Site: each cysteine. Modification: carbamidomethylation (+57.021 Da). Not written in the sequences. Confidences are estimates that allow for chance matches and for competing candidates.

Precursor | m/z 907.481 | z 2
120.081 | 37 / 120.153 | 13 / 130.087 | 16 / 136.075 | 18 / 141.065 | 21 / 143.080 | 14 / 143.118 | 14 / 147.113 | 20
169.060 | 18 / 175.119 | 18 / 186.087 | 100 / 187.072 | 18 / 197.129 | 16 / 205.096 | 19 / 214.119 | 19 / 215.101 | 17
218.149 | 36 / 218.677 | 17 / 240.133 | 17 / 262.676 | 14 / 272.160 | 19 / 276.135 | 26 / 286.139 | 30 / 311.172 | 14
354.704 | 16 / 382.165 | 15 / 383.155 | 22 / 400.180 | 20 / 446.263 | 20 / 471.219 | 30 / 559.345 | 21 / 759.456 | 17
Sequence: ANVDAVADDLASLILDAK
Conf.: very likely
Molecular formula: C78H132N20O29
Calculated monoisotopic mass: 1812.9469 Da
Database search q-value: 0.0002
From protein: Protein FdhE homolog (fdhE, B4F0S1)
Species: Proteus mirabilis
Peptide ends: one end was not made by the enzyme
Peak annotations:
130.087: y1-NH3
147.113: y1
169.060: b2-NH3
186.087: b2
187.072: internal DA
214.119: internal NV
215.101: internal VD
218.149: y2
272.160: internal LAS
286.139: internal VDA
382.165: b4-H2O
383.155: b4-NH3
400.180: b4
446.263: y4
471.219: b5
559.345: y5
759.456: y7

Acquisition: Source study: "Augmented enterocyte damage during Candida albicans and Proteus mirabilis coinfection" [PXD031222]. Organisms in this study: Candida albicans and Proteus mirabilis HI4320. Recorded for this sample: strain: HI4320; medium: KBM cell culture medium; treatment: none (unconditioned medium); time: 5 h. Digestion enzyme: trypsin. Measurements were performed with Q Exactive HF as the instrument.